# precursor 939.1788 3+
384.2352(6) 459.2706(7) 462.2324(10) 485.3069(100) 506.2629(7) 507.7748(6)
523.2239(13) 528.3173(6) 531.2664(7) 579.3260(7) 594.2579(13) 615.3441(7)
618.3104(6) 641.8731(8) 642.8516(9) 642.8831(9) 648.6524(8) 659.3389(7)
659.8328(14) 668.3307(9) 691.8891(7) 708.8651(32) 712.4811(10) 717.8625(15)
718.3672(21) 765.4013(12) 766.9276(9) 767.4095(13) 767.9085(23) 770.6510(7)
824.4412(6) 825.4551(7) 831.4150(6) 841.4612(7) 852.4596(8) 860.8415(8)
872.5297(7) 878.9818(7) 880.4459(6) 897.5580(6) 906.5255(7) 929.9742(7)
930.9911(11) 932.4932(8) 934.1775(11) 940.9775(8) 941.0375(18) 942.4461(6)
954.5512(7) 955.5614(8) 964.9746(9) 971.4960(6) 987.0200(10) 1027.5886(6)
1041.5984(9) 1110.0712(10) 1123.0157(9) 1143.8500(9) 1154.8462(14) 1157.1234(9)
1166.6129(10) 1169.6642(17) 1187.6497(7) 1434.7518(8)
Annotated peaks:
485.3069 y4
954.5512 y8
1041.5984 y9
1169.6642 y11
641.8731 y12^2
523.2239 b4
594.2579 b5
668.3307 b12^2
1434.7518 b13
717.8625 b13^2
767.4095 b14^2
852.4596 b16^2
659.3389 b12-H2O^2
659.8328 b12-NH3^2
708.8651 b13-H2O^2
878.9818 b17-H2O^2
987.0200 b19-NH3^2
1157.1234 b22-H2O^2
718.3672 b13^2 13C
767.9085 b14^2 13C
955.5614 y8 13C
ID: M[+15.9949]VEFAGLQDKVTVVLGASQDIIPQLK, very likely, 90%
Bond coverage: 10 of 25
Species: Bos taurus
Measured neutral mass: 2814.515 Da
Order taken from the database: M1-F4, G6-T12, Q19-I22, P23-K26

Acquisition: Sample: Bos taurus. Microbial cells washed off faeces with tert-butanol/Tween buffer, bead-beaten in SDS lysis buffer, cleaned by SDS-PAGE, in-gel trypsin digestion; nano-LC-MS/MS on a timsTOF Pro. Sample conditions: material: feces; setting: rewilded free-ranging herd, forest and coastal foraging; extract: microbial cell protein, in-gel tryptic digest. Peptides were produced with trypsin as the protease. The measurements were made on timsTOF Pro.